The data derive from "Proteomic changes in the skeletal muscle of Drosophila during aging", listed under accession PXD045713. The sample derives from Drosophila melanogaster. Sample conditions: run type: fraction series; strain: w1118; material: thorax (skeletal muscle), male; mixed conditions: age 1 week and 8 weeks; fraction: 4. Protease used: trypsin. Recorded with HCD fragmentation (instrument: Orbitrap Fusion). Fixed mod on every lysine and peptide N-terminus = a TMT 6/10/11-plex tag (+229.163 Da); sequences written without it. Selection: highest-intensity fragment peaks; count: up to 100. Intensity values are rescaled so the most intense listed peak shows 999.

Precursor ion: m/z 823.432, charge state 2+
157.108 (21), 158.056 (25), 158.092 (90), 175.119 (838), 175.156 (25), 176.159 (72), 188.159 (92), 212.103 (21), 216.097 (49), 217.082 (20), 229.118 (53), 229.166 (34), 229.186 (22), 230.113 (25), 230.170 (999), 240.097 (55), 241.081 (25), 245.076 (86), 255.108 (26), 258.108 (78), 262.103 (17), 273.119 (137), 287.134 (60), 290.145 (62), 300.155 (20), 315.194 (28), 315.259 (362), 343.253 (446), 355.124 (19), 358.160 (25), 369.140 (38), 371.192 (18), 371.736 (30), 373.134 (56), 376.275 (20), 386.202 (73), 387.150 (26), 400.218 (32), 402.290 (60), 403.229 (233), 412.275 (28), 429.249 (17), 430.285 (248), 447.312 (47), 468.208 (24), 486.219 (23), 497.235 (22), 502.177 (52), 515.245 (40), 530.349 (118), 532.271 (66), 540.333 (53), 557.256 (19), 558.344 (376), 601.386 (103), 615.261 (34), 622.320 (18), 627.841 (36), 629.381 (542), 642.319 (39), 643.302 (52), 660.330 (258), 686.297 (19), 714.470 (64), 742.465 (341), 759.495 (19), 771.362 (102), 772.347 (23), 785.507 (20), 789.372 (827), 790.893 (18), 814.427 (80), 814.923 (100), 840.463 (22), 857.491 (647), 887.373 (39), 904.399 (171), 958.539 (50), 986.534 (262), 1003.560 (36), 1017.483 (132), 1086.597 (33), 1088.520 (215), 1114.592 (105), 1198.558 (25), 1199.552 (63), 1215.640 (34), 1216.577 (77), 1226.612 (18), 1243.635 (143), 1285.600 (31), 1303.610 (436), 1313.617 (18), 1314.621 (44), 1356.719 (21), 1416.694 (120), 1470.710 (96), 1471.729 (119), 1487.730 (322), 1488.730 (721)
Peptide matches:
  LSQAIDEQELDR 0.99
PTMs: only the fixed ones
Formula: C66[13C]4H117N18[15N]O26
Calculated mass: 1644.8522 Da
Matched intensity: 82%
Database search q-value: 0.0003
Species: Drosophila melanogaster
Fragment matches: 175.12 is y1; 290.15 is y2; 403.23 is y3; 532.27 is y4; 660.33 is y5; 789.37 is y6; 904.40 is y7; 1017.48 is y8; 1088.52 is y9; 1216.58 is y10; 1303.61 is y11; 343.25 is b1; 430.29 is b2; 558.34 is b3; 629.38 is b4; 742.47 is b5; 857.49 is b6; 986.53 is b7; 1114.59 is b8; 1243.64 is b9; 1356.72 is b10; 157.11 is y1-H2O; 158.09 is y1-NH3; 273.12 is y2-NH3; 386.20 is y3-NH3; 515.25 is y4-NH3; 642.32 is y5-H2O; 643.30 is y5-NH3; 771.36 is y6-H2O; 772.35 is y6-NH3; 887.37 is y7-NH3; 1198.56 is y10-H2O; 1199.55 is y10-NH3; 1285.60 is y11-H2O; 412.28 is b2-H2O; 540.33 is b3-H2O; 840.46 is b6-NH3; 1226.61 is b9-NH3; 315.26 is a1; 402.29 is a2; 530.35 is a3; 601.39 is a4; 714.47 is a5; 958.54 is a7; 1086.60 is a8; 1215.64 is a9; 814.43 is precursor-H2O++; 814.92 is precursor-NH3++; 216.10 is int. SQ; 217.08 is int. DE-CO; 229.12 is int. ID; 230.11 is int. EQ-CO; 240.10 is int. EQ-H2O; 245.08 is int. DE; 258.11 is int. EQ; 287.13 is int. SQA; 300.16 is int. AID; 355.12 is int. DEQ-H2O; 358.16 is int. IDE; 369.14 is int. EQE-H2O; 371.19 is int. QEL; 373.13 is int. DEQ; 387.15 is int. EQE; 400.22 is int. SQAI; 486.22 is int. IDEQ; 502.18 is int. DEQE; 230.17 is cleaved tag